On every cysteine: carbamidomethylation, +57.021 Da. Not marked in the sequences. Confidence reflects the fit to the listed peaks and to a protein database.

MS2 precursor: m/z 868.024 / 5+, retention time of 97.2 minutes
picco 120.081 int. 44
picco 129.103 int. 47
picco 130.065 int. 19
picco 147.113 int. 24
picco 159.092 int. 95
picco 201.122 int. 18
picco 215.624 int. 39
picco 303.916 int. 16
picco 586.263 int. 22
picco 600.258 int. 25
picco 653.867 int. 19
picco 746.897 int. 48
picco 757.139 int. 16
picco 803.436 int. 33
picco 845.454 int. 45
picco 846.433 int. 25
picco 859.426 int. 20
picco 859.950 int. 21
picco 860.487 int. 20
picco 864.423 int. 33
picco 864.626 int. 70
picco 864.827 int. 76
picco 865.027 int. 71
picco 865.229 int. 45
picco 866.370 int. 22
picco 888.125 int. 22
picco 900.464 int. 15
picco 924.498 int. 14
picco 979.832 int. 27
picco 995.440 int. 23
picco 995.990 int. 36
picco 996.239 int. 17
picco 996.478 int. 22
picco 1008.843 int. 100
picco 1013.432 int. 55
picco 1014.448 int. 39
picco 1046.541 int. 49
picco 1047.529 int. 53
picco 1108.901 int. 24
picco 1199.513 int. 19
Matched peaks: 147.113 (y1); 845.454 (y7); 653.867 (y11++); 746.897 (y13++); 803.436 (y14++); 924.498 (y16++); 979.832 (y25+++); 1008.843 (y26+++); 1046.541 (y27+++); 866.370 (b7); 1013.432 (b8); 1199.513 (b9); 600.258 (b9++); 129.103 (y1-H2O); 864.423 (precursor-H2O^5); 864.626 (precursor-NH3^5); 201.122 (internal LS); 586.263 (internal PQCTV); 120.081 (imm(F)); 159.092 (imm(W)); 864.827 (precursor-NH3^5 M+1); 865.027 (precursor-NH3^5 M+2); 865.229 (precursor-NH3^5 M+3)
Peptide: EQVHEDQFWLSFEGRPMEDKELLGEYGLKPQCTVIK (confidence 0.90)
Formula: C194H295N49O60S2 | Calculated mass: 4335.0980 Da | Cleavages seen: 11 of 35 | From protein: Ubiquitin-like protein ISG15 (Isg15, Q64339) | Species: Mus musculus | Measured neutral mass: 4335.084 Da

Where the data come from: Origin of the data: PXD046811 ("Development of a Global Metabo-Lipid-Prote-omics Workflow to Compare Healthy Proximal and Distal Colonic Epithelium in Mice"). The sample material stems from Mus musculus. The enzyme used for digestion was trypsin. The instrument was Q Exactive HF-X, and the fragmentation method was HCD.